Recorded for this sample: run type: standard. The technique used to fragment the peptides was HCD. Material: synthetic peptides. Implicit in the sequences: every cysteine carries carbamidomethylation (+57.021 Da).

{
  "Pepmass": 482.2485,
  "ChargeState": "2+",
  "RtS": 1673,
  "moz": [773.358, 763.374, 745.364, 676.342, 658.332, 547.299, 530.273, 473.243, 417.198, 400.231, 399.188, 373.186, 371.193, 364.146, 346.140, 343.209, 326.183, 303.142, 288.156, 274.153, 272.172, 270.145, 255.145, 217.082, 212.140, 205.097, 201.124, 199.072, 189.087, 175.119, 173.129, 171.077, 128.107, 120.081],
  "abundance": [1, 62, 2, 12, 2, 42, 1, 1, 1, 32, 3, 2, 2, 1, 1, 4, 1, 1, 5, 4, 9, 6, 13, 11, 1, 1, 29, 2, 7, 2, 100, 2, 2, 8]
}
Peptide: SLSEFGAPR, near certain, 99%
Monoisotopic mass: 962.4821 Da
Measured neutral mass: 962.482 Da
Order not shown by the fragments: S1-L2
Annotation: 120.081 imm. F | 173.129 a2 | 175.119 y1 | 189.087 internal SE-CO | 199.072 internal SE-H2O | 201.124 b2 | 205.097 internal FG | 217.082 internal SE | 255.145 y2-NH3 | 270.145 b3-H2O | 272.172 y2 | 274.153 y5^2 | 288.156 b3 | 326.183 y3-NH3 | 343.209 y3 | 373.186 y7-H2O^2 | 399.188 b4-H2O | 400.231 y4 | 417.198 b4 | 473.243 prec-H2O^2 | 530.273 y5-NH3 | 547.299 y5 | 658.332 y6-H2O | 676.342 y6 | 745.364 y7-H2O | 763.374 y7